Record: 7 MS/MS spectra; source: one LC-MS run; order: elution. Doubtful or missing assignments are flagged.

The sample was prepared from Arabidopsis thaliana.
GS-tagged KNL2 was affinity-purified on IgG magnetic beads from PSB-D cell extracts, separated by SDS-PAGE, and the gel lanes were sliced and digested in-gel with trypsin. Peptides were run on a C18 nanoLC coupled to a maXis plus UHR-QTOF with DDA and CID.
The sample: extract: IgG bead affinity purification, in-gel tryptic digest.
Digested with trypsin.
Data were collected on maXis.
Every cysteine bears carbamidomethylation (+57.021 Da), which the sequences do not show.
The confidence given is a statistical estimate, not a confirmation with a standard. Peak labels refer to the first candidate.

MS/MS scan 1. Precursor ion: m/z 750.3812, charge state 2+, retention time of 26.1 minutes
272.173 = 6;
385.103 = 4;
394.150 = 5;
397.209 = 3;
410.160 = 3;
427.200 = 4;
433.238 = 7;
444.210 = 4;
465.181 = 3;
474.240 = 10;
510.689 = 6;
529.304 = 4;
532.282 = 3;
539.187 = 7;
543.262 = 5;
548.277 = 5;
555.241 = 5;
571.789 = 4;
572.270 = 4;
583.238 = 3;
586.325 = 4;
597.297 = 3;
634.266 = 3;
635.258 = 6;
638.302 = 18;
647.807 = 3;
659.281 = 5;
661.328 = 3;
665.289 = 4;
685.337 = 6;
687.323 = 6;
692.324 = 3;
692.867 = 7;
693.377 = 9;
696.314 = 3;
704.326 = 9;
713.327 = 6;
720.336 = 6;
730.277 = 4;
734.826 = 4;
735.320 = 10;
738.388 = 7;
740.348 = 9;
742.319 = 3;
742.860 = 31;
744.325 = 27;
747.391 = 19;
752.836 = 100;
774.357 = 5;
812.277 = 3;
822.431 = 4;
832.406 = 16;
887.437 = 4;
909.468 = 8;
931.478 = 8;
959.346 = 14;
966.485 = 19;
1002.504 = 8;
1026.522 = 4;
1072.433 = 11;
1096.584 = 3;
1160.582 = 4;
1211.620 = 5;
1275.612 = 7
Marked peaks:
| m/z | ion |
|---|---|
| 474.240 | y_4 |
| 597.297 | b_11-H2O^2 |
| 692.867 | y_12^2 |
| 774.357 | y_7 |
| 887.437 | y_8 |
| 1026.522 | b_9 |
| 1211.620 | b_11 |
Rank 1: DRVEIIANDQGNR (prob. 0.60)

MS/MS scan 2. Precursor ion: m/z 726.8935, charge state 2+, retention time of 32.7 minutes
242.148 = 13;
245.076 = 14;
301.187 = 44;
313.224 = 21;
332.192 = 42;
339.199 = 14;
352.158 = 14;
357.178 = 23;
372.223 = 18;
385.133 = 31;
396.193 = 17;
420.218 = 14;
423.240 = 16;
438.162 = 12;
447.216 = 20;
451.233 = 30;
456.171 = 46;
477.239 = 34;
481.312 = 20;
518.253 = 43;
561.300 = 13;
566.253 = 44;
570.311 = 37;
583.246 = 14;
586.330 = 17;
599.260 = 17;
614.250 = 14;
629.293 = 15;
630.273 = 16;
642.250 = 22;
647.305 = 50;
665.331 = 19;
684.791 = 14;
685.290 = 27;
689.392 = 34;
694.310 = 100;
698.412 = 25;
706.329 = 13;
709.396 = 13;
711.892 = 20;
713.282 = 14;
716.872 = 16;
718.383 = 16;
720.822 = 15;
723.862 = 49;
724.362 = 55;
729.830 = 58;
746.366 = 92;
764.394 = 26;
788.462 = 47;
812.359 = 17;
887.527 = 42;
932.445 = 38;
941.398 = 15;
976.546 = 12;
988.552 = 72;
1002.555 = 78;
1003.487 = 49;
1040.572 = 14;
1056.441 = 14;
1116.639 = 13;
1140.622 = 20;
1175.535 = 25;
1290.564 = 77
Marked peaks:
| m/z | ion |
|---|---|
| 420.218 | y_4 |
| 451.233 | b_4 |
| 477.239 | y_5 |
| 561.300 | y_11-H2O^2 |
| 566.253 | b_5 |
| 570.311 | y_11^2 |
| 647.305 | b_6-H2O |
| 665.331 | b_6 |
| 689.392 | y_7 |
| 718.383 | parent-NH3^2 |
| 764.394 | b_7 |
| 788.462 | y_8 |
| 887.527 | y_9 |
| 976.546 | b_9 |
| 1002.555 | y_10 |
Rank 1: [Delta:H(2)C(2)]-STVHDVVLVGGSTR (prob. 0.65)

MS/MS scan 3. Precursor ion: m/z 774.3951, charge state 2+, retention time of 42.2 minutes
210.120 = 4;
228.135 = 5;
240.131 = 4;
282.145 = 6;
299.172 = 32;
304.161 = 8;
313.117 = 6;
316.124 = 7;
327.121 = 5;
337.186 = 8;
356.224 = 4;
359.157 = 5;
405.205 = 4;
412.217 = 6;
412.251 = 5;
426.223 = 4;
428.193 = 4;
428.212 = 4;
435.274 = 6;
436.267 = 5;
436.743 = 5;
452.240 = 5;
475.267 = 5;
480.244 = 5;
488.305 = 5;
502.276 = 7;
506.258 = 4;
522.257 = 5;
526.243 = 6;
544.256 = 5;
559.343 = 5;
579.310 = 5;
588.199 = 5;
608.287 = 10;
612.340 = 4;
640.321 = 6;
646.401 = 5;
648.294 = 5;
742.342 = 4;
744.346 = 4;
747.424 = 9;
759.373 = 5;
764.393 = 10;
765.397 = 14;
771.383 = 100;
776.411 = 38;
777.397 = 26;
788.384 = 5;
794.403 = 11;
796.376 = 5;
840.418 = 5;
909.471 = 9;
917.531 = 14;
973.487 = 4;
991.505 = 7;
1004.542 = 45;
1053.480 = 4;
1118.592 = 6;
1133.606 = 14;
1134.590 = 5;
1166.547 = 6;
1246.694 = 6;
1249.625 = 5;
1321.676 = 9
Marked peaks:
| m/z | ion |
|---|---|
| 210.120 | b_2-H2O |
| 228.135 | b_2 |
| 282.145 | b_3-NH3 |
| 299.172 | b_3 |
| 480.244 | y_4 |
| 526.243 | b_5-H2O |
| 544.256 | b_5 |
| 579.310 | y_5 |
| 765.397 | parent-H2O^2 |
| 794.403 | y_7 |
| 1004.542 | y_9 |
| 1118.592 | y_10 |
| 1249.625 | y_11 |
Rank 1: QVAMNPINTVFDAK (prob. 0.99)
Elemental formula: C68H110N18O21S | Calculated mass: 1546.7814 Da | Intensity explained: 25% | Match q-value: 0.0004 | Protein: Heat shock 70 kDa protein 3 (HSP70-3, O65719) | Protein positions: 61-74 | Species: Arabidopsis thaliana | Termini: one end was not made by the enzyme

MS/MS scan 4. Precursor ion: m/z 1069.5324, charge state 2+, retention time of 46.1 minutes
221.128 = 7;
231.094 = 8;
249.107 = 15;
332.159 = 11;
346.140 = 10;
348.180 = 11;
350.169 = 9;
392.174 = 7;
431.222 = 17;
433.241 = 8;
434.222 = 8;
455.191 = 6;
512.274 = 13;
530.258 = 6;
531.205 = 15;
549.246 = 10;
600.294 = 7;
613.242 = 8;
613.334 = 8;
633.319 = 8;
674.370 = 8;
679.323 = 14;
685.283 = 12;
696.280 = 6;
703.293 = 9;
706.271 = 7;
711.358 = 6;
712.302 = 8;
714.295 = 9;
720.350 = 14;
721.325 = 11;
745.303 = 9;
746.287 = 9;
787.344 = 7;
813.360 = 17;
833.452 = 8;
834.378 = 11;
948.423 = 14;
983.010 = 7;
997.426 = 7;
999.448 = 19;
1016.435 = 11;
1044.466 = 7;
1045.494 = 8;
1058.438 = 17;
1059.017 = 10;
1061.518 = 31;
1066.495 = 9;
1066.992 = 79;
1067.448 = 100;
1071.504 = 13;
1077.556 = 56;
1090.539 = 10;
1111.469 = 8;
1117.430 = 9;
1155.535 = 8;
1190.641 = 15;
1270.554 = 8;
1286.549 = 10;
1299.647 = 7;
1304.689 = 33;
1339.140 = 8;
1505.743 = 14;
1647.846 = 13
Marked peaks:
| m/z | ion |
|---|---|
| 433.241 | y_5 |
| 530.258 | y_6-H2O |
| 703.293 | b_7-H2O |
| 720.350 | y_8 |
| 833.452 | y_9 |
| 834.378 | b_8 |
| 948.423 | b_9 |
| 1044.466 | b_10-NH3 |
| 1061.518 | b_10 |
| 1077.556 | y_11 |
| 1190.641 | y_12 |
| 1304.689 | y_13 |
| 1647.846 | y_16 |
Rank 1: SSTSQTEINLPFITADASGAK (prob. 0.90)
Elemental formula: C91H148N24O35 | Calculated mass: 2137.0539 Da | Intensity explained: 25% | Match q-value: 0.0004 | Termini: one end was not made by the enzyme

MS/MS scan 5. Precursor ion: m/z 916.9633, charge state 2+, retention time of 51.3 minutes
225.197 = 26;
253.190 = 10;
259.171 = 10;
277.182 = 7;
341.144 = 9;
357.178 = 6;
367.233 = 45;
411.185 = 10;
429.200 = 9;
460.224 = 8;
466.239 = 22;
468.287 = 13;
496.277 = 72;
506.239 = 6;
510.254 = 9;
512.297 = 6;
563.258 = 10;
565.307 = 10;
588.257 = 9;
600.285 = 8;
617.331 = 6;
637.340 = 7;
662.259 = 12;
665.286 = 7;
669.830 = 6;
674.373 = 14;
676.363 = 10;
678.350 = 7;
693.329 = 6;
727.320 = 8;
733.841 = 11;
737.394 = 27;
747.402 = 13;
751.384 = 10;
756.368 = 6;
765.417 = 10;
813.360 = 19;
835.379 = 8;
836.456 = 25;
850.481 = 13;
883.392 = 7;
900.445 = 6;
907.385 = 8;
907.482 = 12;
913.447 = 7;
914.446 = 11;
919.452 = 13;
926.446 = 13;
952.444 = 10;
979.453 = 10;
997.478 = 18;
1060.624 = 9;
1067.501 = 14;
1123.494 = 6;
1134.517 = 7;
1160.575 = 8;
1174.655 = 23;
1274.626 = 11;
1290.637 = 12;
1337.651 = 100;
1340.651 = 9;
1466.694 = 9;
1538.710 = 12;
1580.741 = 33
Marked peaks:
| m/z | ion |
|---|---|
| 225.197 | a_2 |
| 253.190 | b_2 |
| 341.144 | int. NEP |
| 357.178 | int. INE |
| 367.233 | b_3 |
| 496.277 | b_4 |
| 506.239 | y_4 |
| 563.258 | y_5 |
| 676.363 | b_6-H2O |
| 733.841 | y_14^2 |
| 747.402 | b_7-H2O |
| 765.417 | b_7 |
| 813.360 | y_7 |
| 836.456 | b_8 |
| 907.482 | b_9 |
| 926.446 | y_8 |
| 979.453 | y_9-H2O |
| 997.478 | y_9 |
| 1337.651 | y_13 |
| 1466.694 | y_14 |
| 1580.741 | y_15 |
Rank 1: [Delta:H(2)C(2)]-IINEPTAAALSYGMNNK (prob. 0.90)
Calculated mass: 1831.9138 Da | Intensity explained: 52% | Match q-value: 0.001

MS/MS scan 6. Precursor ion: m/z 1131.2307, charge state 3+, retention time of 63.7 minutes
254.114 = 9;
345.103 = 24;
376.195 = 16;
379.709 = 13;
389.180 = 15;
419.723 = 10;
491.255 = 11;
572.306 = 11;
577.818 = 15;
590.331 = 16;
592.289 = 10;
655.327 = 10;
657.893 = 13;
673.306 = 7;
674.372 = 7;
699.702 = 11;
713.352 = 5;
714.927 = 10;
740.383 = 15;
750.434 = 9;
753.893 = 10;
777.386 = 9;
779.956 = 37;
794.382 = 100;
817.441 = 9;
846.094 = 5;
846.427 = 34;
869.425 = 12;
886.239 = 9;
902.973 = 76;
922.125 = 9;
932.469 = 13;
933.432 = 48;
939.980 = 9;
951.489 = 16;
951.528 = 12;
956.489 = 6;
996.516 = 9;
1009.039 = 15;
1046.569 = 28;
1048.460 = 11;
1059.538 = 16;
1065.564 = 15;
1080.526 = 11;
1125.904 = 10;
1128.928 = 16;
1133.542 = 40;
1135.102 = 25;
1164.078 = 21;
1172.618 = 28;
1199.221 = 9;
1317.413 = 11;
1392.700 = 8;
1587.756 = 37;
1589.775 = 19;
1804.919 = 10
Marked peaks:
| m/z | ion |
|---|---|
| 655.327 | int. PSEILD |
| 794.382 | y_14^2 |
| 846.427 | b_15^2 |
| 902.973 | b_16^2 |
| 933.432 | y_8 |
| 951.489 | b_17^2 |
| 1048.460 | y_9 |
| 1059.538 | b_19^2 |
| 1065.564 | b_9 |
| 1164.078 | y_21^2 |
| 1172.618 | b_21^2 |
| 1392.700 | b_12 |
| 1587.756 | y_14 |
Rank 1: KTEIFGFEIPTEIEGIPSEILDPVN[Deamidated]SWSDK (prob. 0.35)

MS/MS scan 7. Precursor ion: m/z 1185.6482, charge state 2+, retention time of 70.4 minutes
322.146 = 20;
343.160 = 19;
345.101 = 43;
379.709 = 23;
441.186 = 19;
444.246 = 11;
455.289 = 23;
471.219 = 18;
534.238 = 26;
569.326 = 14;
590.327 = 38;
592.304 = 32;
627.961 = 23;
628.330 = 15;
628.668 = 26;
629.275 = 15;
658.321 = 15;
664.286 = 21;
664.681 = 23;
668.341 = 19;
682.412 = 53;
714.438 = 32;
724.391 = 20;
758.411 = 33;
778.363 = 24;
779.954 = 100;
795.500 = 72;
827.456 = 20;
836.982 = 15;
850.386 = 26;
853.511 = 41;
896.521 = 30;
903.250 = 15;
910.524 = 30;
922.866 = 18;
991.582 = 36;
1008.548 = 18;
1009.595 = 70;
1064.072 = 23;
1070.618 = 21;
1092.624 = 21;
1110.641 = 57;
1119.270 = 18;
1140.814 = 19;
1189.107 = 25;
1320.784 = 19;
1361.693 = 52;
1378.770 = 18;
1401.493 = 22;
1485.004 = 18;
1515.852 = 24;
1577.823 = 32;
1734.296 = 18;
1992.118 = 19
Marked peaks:
| m/z | ion |
|---|---|
| 322.146 | y_3 |
| 343.160 | b_3 |
| 455.289 | int. DLLL |
| 569.326 | b_5 |
| 682.412 | b_6 |
| 795.500 | b_7 |
| 850.386 | y_9 |
| 910.524 | b_8 |
| 991.582 | b_9-H2O |
| 1009.595 | b_9 |
| 1092.624 | b_10-H2O |
| 1110.641 | b_10 |
| 1320.784 | b_12 |
| 1361.693 | y_14 |
| 1992.118 | b_19 |
Rank 1: VQDLLLLDVTPLSLGLETAGGVM[Oxidation] (prob. 0.95)
Elemental formula: C105H180N24O35S | Calculated mass: 2369.2764 Da | Intensity explained: 35% | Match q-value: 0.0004 | Termini: one end was not made by the enzyme